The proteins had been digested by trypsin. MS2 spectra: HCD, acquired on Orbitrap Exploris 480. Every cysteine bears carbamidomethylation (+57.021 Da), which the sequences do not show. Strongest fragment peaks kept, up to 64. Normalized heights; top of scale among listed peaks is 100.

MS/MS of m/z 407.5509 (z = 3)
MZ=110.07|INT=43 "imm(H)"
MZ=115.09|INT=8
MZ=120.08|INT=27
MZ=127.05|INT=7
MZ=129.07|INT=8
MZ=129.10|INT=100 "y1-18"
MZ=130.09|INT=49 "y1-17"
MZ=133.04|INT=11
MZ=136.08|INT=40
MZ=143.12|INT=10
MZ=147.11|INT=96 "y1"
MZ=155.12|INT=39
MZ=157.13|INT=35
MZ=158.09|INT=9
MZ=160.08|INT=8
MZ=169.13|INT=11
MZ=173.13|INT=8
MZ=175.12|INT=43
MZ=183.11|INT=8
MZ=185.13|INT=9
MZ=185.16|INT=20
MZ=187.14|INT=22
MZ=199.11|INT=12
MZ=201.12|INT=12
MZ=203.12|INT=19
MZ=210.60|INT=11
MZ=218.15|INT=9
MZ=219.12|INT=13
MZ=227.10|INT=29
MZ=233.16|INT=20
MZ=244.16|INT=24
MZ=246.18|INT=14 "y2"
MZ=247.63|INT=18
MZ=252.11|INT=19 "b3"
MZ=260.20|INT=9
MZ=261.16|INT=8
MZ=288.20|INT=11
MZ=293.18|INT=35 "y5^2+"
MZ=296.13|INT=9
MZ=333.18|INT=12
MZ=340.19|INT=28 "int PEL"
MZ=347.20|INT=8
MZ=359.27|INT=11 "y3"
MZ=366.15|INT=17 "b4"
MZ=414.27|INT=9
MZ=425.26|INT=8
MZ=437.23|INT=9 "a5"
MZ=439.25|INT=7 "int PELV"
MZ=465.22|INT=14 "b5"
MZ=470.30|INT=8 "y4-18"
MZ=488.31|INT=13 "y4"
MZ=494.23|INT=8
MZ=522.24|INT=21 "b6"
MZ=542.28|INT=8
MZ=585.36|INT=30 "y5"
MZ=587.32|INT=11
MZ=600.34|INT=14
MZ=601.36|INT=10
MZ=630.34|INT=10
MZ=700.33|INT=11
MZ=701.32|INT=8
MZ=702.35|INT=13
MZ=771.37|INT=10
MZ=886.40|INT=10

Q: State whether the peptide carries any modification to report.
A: The answer is no.

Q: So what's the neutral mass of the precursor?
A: 1219.631 Da, found by subtracting 1.00728 from the m/z and multiplying the difference by 3.

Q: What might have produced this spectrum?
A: GGHNVGNPELVK - 99%